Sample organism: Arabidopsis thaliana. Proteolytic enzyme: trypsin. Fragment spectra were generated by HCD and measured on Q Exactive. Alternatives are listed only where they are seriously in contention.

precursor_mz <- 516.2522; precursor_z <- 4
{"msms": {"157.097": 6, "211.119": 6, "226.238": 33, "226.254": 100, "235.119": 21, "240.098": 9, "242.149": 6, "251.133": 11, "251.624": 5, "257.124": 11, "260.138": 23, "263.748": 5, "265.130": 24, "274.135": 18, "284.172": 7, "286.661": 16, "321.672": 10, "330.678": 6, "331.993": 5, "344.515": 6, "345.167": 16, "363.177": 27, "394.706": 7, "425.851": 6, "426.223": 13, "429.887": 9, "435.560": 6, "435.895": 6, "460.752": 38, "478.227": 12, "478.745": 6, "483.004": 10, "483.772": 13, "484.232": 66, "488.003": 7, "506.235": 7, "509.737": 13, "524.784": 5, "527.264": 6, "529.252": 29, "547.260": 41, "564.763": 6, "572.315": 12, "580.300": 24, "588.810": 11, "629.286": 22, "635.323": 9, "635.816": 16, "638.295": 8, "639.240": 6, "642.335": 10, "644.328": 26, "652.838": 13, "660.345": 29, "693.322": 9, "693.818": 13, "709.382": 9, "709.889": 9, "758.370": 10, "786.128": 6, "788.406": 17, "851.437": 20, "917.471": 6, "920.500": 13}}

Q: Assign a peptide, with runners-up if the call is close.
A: HPQPSLQQQPS(+79.97)KVNEHK - 0.99

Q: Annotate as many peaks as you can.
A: 235.119 b2, 242.149 int(LQ), 257.124 int(QQ), 265.130 b5-H2O(2+), 274.135 b5(2+), 284.172 y2, 321.672 b6-H2O(2+), 330.678 b6(2+), 345.167 b3-H2O, 363.177 b3, 394.706 b7(2+), 460.752 y8-H3PO4(2+), 509.737 y8(2+), 524.784 y9-H3PO4(2+), 529.252 b5-H2O, 547.260 b5, 564.763 y9-H2O(2+), 588.810 y10-H3PO4(2+), 629.286 y10-NH3(2+), 642.335 b6-H2O, 652.838 y11-H3PO4(2+), 660.345 b6, 709.382 y12-H3PO4(2+), 709.889 y12-H3PO4(2+) M+1, 758.370 y12(2+), 788.406 b7, 920.500 y8-H3PO4